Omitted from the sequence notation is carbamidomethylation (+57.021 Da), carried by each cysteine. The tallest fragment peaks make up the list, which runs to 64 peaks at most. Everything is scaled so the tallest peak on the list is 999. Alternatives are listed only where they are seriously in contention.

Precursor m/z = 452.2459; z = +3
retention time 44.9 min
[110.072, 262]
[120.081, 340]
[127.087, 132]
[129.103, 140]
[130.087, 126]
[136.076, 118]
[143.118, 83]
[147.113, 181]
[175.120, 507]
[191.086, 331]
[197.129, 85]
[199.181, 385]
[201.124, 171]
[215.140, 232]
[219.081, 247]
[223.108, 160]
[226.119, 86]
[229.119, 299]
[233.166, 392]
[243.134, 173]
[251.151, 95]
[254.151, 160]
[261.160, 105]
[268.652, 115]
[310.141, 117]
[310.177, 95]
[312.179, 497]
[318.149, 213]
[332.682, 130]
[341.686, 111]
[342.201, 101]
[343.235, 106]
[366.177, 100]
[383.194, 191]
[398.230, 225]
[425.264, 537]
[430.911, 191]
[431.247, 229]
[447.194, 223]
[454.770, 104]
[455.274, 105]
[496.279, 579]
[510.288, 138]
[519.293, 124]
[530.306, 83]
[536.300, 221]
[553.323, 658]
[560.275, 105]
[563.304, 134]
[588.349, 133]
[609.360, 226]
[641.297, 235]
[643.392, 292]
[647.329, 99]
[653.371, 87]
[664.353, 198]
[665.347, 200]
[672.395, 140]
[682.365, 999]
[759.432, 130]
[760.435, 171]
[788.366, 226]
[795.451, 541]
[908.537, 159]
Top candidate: M(ox)AVEIIEQLHR
Est. probability: 99%
Other contenders: none found
Mods: oxidation on M1
Calculated mass: 1353.7075 Da
Mass error: +6.2 ppm
Backbone bonds with an ion: 9 of 10
Protein's organism: Homo sapiens
Observed mass: 1353.716 Da
Residues the ladder does not order: M1-A2
Peak labels:
mz,ion
110.07,imm. H
175.12,y1+
191.09,a2+
201.12,internal-VE-CO
215.14,internal-EI-CO
219.08,b2+
229.12,internal-VE
243.13,internal-EI
251.15,internal-LH
254.15,b3-CH4SO+
268.65,y4-NH3++
312.18,y2+
318.15,b3+
332.68,y5-H2O++
341.69,y5++
342.20,internal-VEI
383.19,b4-CH4SO+
398.23,y6++
425.26,y3+
430.91,p-CH4SO+++
431.25,p-CH4SO+++ isotope
447.19,b4+
454.77,y7++
455.27,y7++ isotope
496.28,b5-CH4SO+
510.29,y8-H2O++
519.29,y8++
536.30,y4-NH3+
553.32,y4+
560.28,b5+
609.36,b6-CH4SO+
664.35,y5-H2O+
682.37,y5+
795.45,y6+
908.54,y7+

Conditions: Origin (species): Homo sapiens. Note that fragmentation was by HCD.